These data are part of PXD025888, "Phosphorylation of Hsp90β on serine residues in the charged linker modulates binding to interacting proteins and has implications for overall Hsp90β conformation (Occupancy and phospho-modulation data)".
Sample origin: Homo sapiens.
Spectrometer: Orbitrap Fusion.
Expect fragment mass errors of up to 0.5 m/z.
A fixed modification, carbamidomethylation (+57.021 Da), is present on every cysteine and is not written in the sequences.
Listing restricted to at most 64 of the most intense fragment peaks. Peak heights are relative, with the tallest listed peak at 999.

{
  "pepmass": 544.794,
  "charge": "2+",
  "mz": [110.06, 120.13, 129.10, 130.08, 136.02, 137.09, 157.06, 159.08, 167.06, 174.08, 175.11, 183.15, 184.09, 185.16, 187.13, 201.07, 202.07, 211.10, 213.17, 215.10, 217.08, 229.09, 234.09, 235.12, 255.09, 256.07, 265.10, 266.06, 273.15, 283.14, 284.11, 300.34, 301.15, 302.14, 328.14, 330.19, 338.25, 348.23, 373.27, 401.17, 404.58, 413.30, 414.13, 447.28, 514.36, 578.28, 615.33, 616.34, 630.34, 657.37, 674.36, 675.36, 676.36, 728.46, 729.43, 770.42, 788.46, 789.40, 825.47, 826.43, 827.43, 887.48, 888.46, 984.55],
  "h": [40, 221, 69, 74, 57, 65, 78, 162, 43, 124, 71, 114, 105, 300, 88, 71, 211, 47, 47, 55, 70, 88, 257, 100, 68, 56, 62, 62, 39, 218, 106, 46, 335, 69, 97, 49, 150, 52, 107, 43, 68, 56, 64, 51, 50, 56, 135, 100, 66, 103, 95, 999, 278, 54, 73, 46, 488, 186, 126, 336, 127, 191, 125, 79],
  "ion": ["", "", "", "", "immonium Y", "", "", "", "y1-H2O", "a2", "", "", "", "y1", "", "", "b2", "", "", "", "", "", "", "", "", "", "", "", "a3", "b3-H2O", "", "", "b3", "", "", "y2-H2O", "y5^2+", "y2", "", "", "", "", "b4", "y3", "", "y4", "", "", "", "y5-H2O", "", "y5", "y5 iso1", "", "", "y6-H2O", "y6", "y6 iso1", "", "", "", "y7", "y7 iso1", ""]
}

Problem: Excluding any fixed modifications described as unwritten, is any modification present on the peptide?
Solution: Modified: yes (a heavy SILAC label on R9).

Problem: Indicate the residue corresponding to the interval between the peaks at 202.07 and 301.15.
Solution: The residue matching the gap of 99.08 is valine (V), residue mass 99.07.

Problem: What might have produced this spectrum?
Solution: NSVLPMVYR(+10)
Confidence: 99%
Other contenders: none found

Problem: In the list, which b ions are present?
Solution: b2, b3 and b4.

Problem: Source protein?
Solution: SCY1-like protein 2 (SCYL2, Q6P3W7), residues 447 to 455.

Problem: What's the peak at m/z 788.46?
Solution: The identity of the m/z 788.46 peak is y6: the last 6 residues (LPMVYR), charge 1+.